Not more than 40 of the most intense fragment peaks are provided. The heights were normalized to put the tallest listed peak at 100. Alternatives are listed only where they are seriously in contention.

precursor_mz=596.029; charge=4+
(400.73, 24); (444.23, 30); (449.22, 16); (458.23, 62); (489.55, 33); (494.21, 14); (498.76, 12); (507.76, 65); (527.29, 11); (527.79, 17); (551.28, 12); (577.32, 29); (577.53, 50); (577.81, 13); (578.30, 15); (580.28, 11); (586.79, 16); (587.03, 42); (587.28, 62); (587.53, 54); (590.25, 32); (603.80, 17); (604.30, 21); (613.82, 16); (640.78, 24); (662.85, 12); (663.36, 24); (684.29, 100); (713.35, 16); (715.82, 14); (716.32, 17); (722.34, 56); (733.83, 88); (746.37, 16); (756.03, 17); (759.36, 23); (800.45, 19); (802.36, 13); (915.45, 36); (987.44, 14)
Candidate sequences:
1) SGREVTDGIVSTFNMHQQSC(cam)K | 90%
Chemical formula: C97H157N31O35S2
Matched intensity: 42%
Bonds covered: 5 of 20
From protein: Neuron navigator 1 (Nav1, Q8CH77)
Residues: 1577-1597
Observed mass: 2380.087 Da
Peak labels:
(400.73, 24) = ?; (444.23, 30) = ?; (449.22, 16) = b9-18(2+); (458.23, 62) = b9(2+); (489.55, 33) = y12(3+); (494.21, 14) = ?; (498.76, 12) = b10-18(2+); (507.76, 65) = b10(2+); (527.29, 11) = ?; (527.79, 17) = ?; (551.28, 12) = b11(2+); (577.32, 29) = ?; (577.53, 50) = ?; (577.81, 13) = ?; (578.30, 15) = ?; (580.28, 11) = ?; (586.79, 16) = ?; (587.03, 42) = ?; (587.28, 62) = ?; (587.53, 54) = ?; (590.25, 32) = y9(2+); (603.80, 17) = ?; (604.30, 21) = ?; (613.82, 16) = ?; (640.78, 24) = y10(2+); (662.85, 12) = ?; (663.36, 24) = ?; (684.29, 100) = y11(2+); (713.35, 16) = ?; (715.82, 14) = ?; (716.32, 17) = ?; (722.34, 56) = ?; (733.83, 88) = y12(2+); (746.37, 16) = ?; (756.03, 17) = ?; (759.36, 23) = ?; (800.45, 19) = ?; (802.36, 13) = b8; (915.45, 36) = b9; (987.44, 14) = ?

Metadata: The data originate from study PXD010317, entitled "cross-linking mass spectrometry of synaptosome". Biological source: Mus musculus. The sample: run type: fraction series; strain: C57BL/6; material: hippocampus; extract: synaptosome fraction; treatment: DSSO cross-linking; fraction: SCX fraction 18. Cleavage enzyme: trypsin. MS instrument: LTQ Orbitrap Elite | fragmentation: CID.